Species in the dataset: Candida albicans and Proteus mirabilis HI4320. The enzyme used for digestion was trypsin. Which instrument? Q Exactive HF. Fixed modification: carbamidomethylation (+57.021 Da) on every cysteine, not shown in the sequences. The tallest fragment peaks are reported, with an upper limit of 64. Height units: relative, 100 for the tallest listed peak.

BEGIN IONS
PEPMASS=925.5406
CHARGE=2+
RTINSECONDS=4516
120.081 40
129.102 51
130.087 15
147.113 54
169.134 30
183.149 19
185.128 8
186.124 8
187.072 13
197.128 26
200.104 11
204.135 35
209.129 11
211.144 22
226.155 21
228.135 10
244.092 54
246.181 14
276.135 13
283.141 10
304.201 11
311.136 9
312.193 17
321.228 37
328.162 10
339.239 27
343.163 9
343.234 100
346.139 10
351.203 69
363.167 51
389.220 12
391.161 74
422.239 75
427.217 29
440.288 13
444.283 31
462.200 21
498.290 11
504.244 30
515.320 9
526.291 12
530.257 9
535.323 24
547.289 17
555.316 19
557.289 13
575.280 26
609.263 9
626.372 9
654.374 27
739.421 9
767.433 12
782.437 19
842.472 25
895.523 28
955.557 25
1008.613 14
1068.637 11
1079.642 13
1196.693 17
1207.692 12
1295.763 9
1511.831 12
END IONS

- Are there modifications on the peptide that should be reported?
  Negative.

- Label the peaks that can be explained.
  147.113 → y1+ +K
246.181 → y2+ +V
343.234 → y3+ +P
444.283 → y4+ +T
515.320 → y5+ +A
842.472 → y8+ +AQQ
955.557 → y9+ +I
1068.637 → y10+ +I
1196.693 → y11+ +Q
1295.763 → y12+ +V
1511.831 → y14+ +TD
226.155 → b2+ +KP
339.239 → b3+ +L
440.288 → b4+ +T
555.316 → b5+ +D
654.374 → b6+ +V
782.437 → b7+ +Q
895.523 → b8+ +I
1008.613 → b9+ +I
1079.642 → b10+ +A
1207.692 → b11+ +Q
129.102 → y1-H2O+
130.087 → y1-NH3+
498.290 → y5-NH3+
209.129 → b2-NH3+
321.228 → b3-H2O+
312.193 → internal PLT
328.162 → internal AQQ
343.163 → internal DVQ
427.217 → internal PLTD
526.291 → internal PLTDV

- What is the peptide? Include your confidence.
  KPLTDVQIIAQQATPVK
Match confidence: 99%

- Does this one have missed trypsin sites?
  No site was missed.

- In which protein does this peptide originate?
  Alpha-2-macroglobulin (PMI1851, B4EZT9, Proteus mirabilis), residues 1003 to 1019.